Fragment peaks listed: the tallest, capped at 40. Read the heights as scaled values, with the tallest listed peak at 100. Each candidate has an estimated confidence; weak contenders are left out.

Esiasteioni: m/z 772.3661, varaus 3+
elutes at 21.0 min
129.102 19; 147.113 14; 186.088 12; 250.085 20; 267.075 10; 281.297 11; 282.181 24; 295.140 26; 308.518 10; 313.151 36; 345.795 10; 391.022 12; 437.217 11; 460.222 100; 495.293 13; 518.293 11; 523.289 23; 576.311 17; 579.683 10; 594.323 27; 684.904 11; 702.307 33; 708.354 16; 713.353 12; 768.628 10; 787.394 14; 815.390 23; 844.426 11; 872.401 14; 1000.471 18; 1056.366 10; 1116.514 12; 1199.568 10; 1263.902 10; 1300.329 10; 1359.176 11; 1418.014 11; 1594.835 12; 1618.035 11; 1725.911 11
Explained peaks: {"147.11": "y1", "518.29": "y5", "787.39": "y8", "844.43": "y9", "1116.51": "y12", "702.31": "b6", "815.39": "b7", "872.40": "b8", "1000.47": "b9", "1199.57": "b11", "129.10": "y1-H2O", "713.35": "y7-NH3"}
Match: SREAEELGQQAGTNGGPDQGSVK
ID confidence: high, 90%
Could also be: none found
Mods: none | Elemental formula: C92H151N31O39 | Cleavages seen: 9 of 22 | Residues whose order the peaks leave open: S1-E6, Q10-A11, G12-N14, G16-D18, Q19-V22

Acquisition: Sample details: run type: standard. MS2 fragmentation method: HCD. Material: synthetic peptides.